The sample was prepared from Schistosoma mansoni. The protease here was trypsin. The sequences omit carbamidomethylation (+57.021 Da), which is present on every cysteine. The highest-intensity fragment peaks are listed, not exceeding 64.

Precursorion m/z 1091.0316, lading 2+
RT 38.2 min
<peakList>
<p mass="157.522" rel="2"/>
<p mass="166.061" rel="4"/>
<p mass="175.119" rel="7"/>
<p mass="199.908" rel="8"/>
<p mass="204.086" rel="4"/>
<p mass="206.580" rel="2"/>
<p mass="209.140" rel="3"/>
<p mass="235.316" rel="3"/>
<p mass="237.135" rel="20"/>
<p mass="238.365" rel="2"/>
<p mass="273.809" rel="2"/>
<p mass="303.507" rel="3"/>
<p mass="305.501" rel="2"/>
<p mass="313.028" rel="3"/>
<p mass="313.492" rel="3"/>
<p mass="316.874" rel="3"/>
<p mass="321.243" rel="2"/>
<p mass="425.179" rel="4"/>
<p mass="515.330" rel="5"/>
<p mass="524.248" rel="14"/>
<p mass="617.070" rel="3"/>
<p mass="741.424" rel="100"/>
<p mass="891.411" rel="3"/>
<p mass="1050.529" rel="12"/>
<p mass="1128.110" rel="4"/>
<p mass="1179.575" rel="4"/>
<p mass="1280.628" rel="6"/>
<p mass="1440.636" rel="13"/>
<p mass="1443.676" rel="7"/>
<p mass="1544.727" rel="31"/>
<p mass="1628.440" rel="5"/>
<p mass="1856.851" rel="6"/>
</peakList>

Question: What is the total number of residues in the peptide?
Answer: 19 amino acid residues.

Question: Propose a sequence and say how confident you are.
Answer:
1) VHSEAITYTEHGDPEQVLR, 0.99

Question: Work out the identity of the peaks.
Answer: y1 175.119 | y4 515.330 | y6 741.424 | y9 1050.529 | y10 1179.575 | y11 1280.628 | y12 1443.676 | y13 1544.727 | b2 237.135 | b5 524.248 | b13 1440.636 | a2 209.140 | int. HSEA 425.179

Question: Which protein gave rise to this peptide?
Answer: Enoyl-[acyl-carrier-protein] reductase, mitochondrial (A0A5K4FAG4), residues 20 to 38 (not unique: other genes encoding it, 1).

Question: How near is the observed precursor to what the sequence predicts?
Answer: The m/z calculates to 1091.0322, so the error is -0.5 ppm.